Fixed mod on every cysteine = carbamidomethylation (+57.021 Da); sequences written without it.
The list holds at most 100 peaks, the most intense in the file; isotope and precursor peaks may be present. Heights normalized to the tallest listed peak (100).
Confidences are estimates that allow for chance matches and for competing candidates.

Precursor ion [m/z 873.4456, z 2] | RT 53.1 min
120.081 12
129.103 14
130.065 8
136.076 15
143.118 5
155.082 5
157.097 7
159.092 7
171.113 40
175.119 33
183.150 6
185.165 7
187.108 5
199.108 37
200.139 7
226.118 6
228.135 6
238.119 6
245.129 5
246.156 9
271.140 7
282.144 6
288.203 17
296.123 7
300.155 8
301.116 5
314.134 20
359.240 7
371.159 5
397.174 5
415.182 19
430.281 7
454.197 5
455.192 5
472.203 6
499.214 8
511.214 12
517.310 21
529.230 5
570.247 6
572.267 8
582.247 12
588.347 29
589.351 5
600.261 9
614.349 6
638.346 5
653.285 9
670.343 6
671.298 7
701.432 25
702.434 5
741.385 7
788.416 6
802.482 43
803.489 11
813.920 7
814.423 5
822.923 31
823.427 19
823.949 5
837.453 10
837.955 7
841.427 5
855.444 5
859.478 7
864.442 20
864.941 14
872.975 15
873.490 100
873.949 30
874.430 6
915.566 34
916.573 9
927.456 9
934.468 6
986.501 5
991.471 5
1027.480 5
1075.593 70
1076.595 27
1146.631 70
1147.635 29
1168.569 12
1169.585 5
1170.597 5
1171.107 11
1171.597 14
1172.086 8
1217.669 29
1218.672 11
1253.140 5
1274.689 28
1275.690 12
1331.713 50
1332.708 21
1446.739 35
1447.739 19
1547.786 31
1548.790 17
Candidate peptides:
1) TPTDGGAACLTLASALAR, 0.99
Modified residues: only the fixed ones
Chemical formula: C72H124N22O26S
Monoisotopic mass: 1744.8778 Da
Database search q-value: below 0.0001
Protein match: Aldehyde dehydrogenase (FRAAL1749, Q0RPX8)
Location: 215-232
Taxon: Frankia alni
Observed mass: 1744.877 Da
Order not shown by the fragments: none
Matched peaks:
171.113 → a2
175.119 → y1
199.108 → b2
246.156 → y2
282.144 → b3-H2O
296.123 → int(PTD-H2O)
300.155 → b3
301.116 → int(DGGA)
314.134 → int(PTD)
359.240 → y3
371.159 → int(PTDG)
397.174 → b4-H2O
415.182 → b4
430.281 → y4
454.197 → b5-H2O
472.203 → b5
499.214 → int(PTDGGA)
511.214 → b6-H2O
517.310 → y5
529.230 → b6
572.267 → a7
582.247 → b7-H2O
588.347 → y6
589.351 → y6 M+1
600.261 → b7
653.285 → b8-H2O
671.298 → b8
701.432 → y7
702.434 → y7 M+1
802.482 → y8
803.489 → y8 M+1
813.920 → y17-H2O 2+
814.423 → y17-H2O 2+ M+1
822.923 → y17 2+
823.427 → y17 2+ M+1
864.442 → precursor-H2O 2+
864.941 → precursor-H2O 2+ M+1
915.566 → y9
916.573 → y9 M+1
1075.593 → y10
1076.595 → y10 M+1
1146.631 → y11
1147.635 → y11 M+1
1217.669 → y12
1218.672 → y12 M+1
1274.689 → y13
1275.690 → y13 M+1
1331.713 → y14
1332.708 → y14 M+1
1446.739 → y15
1447.739 → y15 M+1
1547.786 → y16
1548.790 → y16 M+1

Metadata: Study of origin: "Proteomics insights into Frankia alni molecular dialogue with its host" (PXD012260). The sample was obtained from Frankia alni ACN14a. Conditions of this sample: strain: ACN14a. The digestion used trypsin. Data acquired on Q Exactive.